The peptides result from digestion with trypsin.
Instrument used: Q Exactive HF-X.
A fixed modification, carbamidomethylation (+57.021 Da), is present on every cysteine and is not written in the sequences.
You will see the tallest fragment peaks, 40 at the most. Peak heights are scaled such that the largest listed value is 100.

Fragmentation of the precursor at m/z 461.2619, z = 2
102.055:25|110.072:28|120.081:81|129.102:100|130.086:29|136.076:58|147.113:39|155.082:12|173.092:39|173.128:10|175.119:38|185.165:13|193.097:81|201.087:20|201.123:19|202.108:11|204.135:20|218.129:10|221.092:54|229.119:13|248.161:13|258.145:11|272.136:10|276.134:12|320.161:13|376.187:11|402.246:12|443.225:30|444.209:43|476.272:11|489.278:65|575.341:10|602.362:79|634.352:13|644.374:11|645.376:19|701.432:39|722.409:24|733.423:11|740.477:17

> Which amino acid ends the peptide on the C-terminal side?
Arginine, R.

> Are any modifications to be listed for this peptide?
No, none to report.

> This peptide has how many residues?
Length: 8 residues.

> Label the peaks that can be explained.
  175.119 y1+
  402.246 y3+
  489.278 y4+
  602.362 y5+
  701.432 y6+
  221.092 b2+
  320.161 b3+
  272.136 y2-NH3+
  193.097 a2+
  136.076 immonium Y

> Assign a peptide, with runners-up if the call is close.
GYVLSLNR - 99%